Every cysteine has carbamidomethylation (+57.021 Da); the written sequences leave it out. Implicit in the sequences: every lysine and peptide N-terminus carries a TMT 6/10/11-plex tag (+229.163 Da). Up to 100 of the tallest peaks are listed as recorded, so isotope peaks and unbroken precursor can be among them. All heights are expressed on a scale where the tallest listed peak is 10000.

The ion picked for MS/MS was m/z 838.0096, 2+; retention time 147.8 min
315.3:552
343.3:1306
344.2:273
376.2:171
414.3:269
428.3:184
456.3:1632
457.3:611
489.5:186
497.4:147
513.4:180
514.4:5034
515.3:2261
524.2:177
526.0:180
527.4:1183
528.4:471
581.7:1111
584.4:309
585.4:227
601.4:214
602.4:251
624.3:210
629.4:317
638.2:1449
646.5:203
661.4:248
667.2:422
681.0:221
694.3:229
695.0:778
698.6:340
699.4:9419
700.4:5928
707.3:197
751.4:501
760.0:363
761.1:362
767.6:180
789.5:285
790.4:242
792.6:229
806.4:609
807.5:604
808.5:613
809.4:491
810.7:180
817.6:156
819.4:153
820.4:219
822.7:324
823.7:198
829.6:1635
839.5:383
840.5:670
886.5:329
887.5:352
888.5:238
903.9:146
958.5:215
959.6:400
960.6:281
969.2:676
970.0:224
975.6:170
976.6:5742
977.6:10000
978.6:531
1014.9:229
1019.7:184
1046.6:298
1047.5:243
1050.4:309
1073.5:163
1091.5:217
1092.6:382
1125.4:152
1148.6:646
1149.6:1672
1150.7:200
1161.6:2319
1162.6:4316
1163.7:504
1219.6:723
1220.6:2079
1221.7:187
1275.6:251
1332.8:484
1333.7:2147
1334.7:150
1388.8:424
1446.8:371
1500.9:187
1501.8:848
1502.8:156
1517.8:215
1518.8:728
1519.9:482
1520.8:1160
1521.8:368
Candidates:
* LLAGDHPIDLLLR | near certain
Calculated mass: 1674.0031 Da; Backbone bonds with an ion: 8 of 12; Stretches of unproven order: H6-I8
Peak labels: 315.3 is a1; 343.3 is b1; 456.3 is b2; 457.3 is b2 iso1; 514.4 is y4; 515.3 is y4 iso1; 527.4 is b3; 528.4 is b3 iso1; 581.7 is b9 2+; 584.4 is b4; 629.4 is y5; 699.4 is b5; 808.5 is a6; 958.5 is y8-H2O; 959.6 is y8-NH3; 960.6 is y8-NH3 iso1; 976.6 is y8; 1046.6 is b8; 1047.5 is b8 iso1; 1091.5 is y9; 1148.6 is y10; 1161.6 is b9; 1219.6 is y11; 1332.8 is y12; 1500.9 is b12

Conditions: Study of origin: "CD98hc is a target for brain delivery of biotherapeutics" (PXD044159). Sample organism: Homo sapiens. The enzyme used for digestion was trypsin. Fragment spectra were generated by CID and measured on Orbitrap Fusion. Low-resolution MS/MS; allow 0.5 m/z on fragment masses.